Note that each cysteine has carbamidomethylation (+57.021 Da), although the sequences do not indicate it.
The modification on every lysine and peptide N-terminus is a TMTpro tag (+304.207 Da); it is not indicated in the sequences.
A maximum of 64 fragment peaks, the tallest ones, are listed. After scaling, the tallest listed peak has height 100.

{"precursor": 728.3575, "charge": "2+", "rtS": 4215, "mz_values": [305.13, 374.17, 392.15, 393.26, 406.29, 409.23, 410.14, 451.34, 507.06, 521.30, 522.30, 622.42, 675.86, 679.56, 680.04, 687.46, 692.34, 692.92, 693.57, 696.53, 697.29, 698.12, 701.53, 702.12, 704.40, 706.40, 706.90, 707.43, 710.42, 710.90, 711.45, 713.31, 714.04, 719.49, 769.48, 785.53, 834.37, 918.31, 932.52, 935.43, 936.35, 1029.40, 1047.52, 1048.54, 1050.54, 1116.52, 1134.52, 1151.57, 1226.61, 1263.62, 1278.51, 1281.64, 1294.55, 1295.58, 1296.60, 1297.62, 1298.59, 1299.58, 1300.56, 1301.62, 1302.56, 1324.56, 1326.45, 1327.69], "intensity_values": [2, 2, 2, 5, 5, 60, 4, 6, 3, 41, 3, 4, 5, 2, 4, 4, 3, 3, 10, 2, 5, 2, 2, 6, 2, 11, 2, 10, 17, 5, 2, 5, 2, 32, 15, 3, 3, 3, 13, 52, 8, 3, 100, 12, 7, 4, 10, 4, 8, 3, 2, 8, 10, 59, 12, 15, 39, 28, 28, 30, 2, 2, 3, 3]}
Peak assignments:
* 409.23 = y3
* 687.46 = y5
* 834.37 = y6
* 935.43 = y7
* 1050.54 = y8
* 406.29 = b1
* 521.30 = b2
* 622.42 = b3
* 769.48 = b4
* 932.52 = b5
* 1047.52 = b6
* 1134.52 = b7
* 1281.64 = b8
* 305.13 = y2-NH3
* 392.15 = y3-NH3
* 1116.52 = b7-H2O
* 1263.62 = b8-H2O
* 719.49 = precursor-H2O(2+)
* 410.14 = y3+i
* 522.30 = b2+i
* 936.35 = y7+i
* 1048.54 = b6+i
Best match: TDTFYDSFR, probability 0.99
PTMs: only the fixed ones; Elemental formula: C60[13C]7H95N13[15N]2O21; Mass error: +0.1 ppm; Matched intensity: 51%; Bonds covered: 8 of 8; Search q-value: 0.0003; From protein: Putative lipoprotein (KY5_3557, A0A291QAS8); Position in protein: 197-205

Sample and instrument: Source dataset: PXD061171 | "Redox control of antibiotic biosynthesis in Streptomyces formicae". Origin (species): Streptomyces formicae. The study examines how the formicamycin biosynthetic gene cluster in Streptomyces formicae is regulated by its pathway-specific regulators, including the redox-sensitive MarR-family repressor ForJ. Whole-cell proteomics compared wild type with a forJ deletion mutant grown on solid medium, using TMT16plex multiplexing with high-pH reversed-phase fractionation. Conditions of this sample: material: whole-cell biomass; medium: SFM agar; time: 5 days growth. The proteins had been digested by trypsin. Fragmentation: CID; instrument: Orbitrap Eclipse. MS2 resolution: low (0.5 m/z tolerance).